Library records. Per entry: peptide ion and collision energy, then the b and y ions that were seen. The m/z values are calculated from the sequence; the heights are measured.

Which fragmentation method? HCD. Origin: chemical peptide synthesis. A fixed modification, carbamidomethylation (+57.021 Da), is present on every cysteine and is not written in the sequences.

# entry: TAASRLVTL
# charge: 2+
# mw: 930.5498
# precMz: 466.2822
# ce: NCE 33
# Ion m/z	Intensity	label
132.102	12.0	y1
173.092	33.0	b2
233.150	20.0	y2
244.129	3.0	b3
300.677	2.0	b6²⁺
350.211	1.0	b7²⁺
487.262	7.0	b5
600.346	13.0	b6
601.403	2.0	y5
688.435	19.0	y6
699.415	23.0	b7
759.472	100.0	y7
800.462	6.0	b8
830.509	18.0	y8
$$$$

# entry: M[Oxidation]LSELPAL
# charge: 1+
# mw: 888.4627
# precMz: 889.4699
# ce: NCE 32
# Ion m/z	Intensity	label
261.127	100.0	b2
300.192	75.0	y3
348.159	22.0	b3
413.276	17.0	y4
477.201	75.0	b4
590.285	20.0	b5
$$$$

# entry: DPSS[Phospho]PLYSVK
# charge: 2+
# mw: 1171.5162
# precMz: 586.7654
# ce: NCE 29
# Ion m/z	Intensity	label
147.113	51.0	y1
213.087	36.0	b2
246.181	12.0	y2
300.119	17.0	b3
333.213	59.0	y3
353.710	6.0	y6²⁺
496.277	34.0	y4
529.252	86.0	y9²⁺
609.361	12.0	y5
677.254	8.0	b6
706.413	100.0	y6
873.412	24.0	y7
960.444	35.0	y8
$$$$

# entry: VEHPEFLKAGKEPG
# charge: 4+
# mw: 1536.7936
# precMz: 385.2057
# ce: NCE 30
# Ion m/z	Intensity	label
173.092	100.0	y2
183.592	4.0	b3²⁺
229.118	4.0	b2
244.129	2.0	y5²⁺
279.648	2.0	y6²⁺
296.640	2.0	b5²⁺
302.135	4.0	y3
343.695	6.0	y7²⁺
366.177	13.0	b3
391.549	9.0	y11³⁺
430.230	3.0	y4
437.235	11.0	y12³⁺
473.771	7.0	y9²⁺
480.249	8.0	y13³⁺
487.251	20.0	y5
488.261	5.0	b13³⁺
538.293	5.0	y10²⁺
558.288	21.0	y6
586.819	48.0	y11²⁺
592.273	3.0	b5
686.383	18.0	y7
739.341	4.0	b6
799.467	3.0	y8
946.536	3.0	y9
$$$$

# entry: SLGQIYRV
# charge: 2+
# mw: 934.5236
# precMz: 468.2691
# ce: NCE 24
# Ion m/z	Intensity	label
201.123	32.0	b2
258.145	4.0	b3
274.187	4.0	y2
339.700	2.0	y5²⁺
368.211	3.0	y6²⁺
386.203	6.0	b4
409.730	3.0	b7²⁺
424.753	4.0	y7²⁺
437.251	18.0	y3
499.287	3.0	b5
550.335	24.0	y4
678.393	9.0	y5
735.415	100.0	y6
$$$$